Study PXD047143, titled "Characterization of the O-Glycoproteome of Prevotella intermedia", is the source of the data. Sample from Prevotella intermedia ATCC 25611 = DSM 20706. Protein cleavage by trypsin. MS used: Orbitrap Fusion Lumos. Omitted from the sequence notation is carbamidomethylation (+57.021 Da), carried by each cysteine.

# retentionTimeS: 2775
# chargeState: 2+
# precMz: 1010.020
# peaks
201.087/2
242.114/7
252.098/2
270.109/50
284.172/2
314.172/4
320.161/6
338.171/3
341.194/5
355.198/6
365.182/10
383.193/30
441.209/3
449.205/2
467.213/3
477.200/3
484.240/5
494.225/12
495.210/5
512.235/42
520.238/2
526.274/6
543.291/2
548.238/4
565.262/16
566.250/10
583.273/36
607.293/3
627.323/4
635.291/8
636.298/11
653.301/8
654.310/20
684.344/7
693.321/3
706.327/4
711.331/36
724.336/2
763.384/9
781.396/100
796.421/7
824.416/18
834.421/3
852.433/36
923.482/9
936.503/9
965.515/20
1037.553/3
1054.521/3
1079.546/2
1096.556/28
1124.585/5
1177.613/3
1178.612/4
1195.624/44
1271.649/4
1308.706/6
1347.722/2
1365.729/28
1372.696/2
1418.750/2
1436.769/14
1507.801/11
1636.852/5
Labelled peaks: 201.087 int EA | 242.114 a2 | 252.098 b2-H2O | 270.109 b2 | 284.172 y2 | 314.172 int LEA | 341.194 y3 | 355.198 a3 | 365.182 b3-H2O | 383.193 b3 | 441.209 int PGTGQ | 484.240 a4 | 494.225 b4-H2O | 495.210 b4-NH3 | 512.235 b4 | 526.274 y5 | 565.262 b5-H2O | 566.250 b5-NH3 | 583.273 b5 | 627.323 y6 | 636.298 b6-H2O | 654.310 b6 | 684.344 y7 | 693.321 b7-H2O | 711.331 b7 | 763.384 y8-H2O | 781.396 y8 | 796.421 a8 | 824.416 b8 | 834.421 y9-H2O | 852.433 y9 | 923.482 b9 | 965.515 y10 | 1054.521 b10 | 1096.556 y11 | 1177.613 y12-H2O | 1178.612 y12-H2O isotope | 1195.624 y12 | 1308.706 y13 | 1347.722 y14-H2O | 1365.729 y14 | 1418.750 y15-H2O | 1436.769 y15 | 1507.801 y16 | 1636.852 y17
Top candidate: [Delta:H(2)C(2)]-ENLEAAGIVMLAPGTGQGHK
Chance of being right: 90%
Modified residues: an acetaldehyde adduct on the N-terminus
Theoretical neutral mass: 2018.0255 Da
Intensity explained: 90%